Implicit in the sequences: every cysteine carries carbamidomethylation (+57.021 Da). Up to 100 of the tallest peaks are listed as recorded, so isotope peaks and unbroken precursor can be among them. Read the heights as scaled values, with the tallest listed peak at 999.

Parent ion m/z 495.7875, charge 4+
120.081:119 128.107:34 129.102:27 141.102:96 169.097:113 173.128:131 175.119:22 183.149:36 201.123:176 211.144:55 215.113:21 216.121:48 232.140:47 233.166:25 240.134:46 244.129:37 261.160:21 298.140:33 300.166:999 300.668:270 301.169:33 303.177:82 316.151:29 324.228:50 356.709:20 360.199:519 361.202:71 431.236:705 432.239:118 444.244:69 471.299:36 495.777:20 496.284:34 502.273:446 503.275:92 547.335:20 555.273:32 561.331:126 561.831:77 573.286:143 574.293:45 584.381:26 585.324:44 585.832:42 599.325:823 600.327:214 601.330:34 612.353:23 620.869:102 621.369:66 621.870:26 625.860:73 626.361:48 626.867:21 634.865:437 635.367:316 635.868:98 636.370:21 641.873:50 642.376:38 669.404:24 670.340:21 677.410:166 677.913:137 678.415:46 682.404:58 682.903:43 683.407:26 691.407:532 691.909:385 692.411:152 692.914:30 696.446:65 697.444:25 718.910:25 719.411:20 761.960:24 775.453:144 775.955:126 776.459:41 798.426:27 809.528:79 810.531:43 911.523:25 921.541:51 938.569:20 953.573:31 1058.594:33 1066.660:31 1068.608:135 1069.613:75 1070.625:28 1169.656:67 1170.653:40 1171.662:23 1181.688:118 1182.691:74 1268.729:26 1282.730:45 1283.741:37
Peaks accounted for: 175.119 (y1 +R), 232.140 (y2 +G), 303.177 (y3 +A), 360.199 (y4 +G), 431.236 (y5 +A), 216.121 (y5^2+), 502.273 (y6 +A), 599.325 (y7 +P), 300.166 (y7^2+), 356.709 (y8^2+ +L), 201.123 (b2 +VT), 316.151 (b3 +D), 444.244 (b4 +K), 573.286 (b5 +E), 670.340 (b6 +P), 561.331 (b10^2+), 1268.729 (b11 +F), 634.865 (b11^2+), 691.407 (b12^2+ +L), 775.453 (b14^2+ +PA), 215.113 (y2-NH3), 298.140 (b3-H2O), 555.273 (b5-H2O), 625.860 (b11-H2O^2+), 682.404 (b12-H2O^2+), 173.128 (a2), 141.102 (int. PA-CO), 169.097 (int. PA), 183.149 (int. PL-CO), 211.144 (int. PL), 233.166 (int. LF-CO), 240.134 (int. PAA), 244.129 (int. DK), 261.160 (int. LF), 324.228 (int. PLL), 471.299 (int. PLLF), 584.381 (int. PLLFL), 696.446 (int. PKPLLF), 120.081 (immonium F), 300.668 (y7^2+ iso1), 301.169 (y7^2+ iso2), 361.202 (y4 iso1), 432.239 (y5 iso1), 503.275 (y6 iso1), 561.831 (b10^2+ iso1), 574.293 (b5 iso1), 600.327 (y7 iso1), 601.330 (y7 iso2), 626.361 (b11-H2O^2+ iso1), 626.867 (b11-H2O^2+ iso2), 635.367 (b11^2+ iso1), 635.868 (b11^2+ iso2), 636.370 (b11^2+ iso3), 682.903 (b12-H2O^2+ iso1), 683.407 (b12-H2O^2+ iso2), 691.909 (b12^2+ iso1), 692.411 (b12^2+ iso2), 692.914 (b12^2+ iso3), 697.444 (int. PKPLLF iso1), 775.955 (b14^2+ iso1), 776.459 (b14^2+ iso2)
What it could be:
1) VTDKEPKPLLFLPAAGAGR (99%)
PTMs: none | Formula: C91H150N24O25 | Explained intensity: 82% | Cleavages seen: 14 of 18 | Order taken from the database: V1-T2, K7-L10

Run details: The sample: run type: standard. Dissociation method: HCD. Sample: chemically synthesised peptides.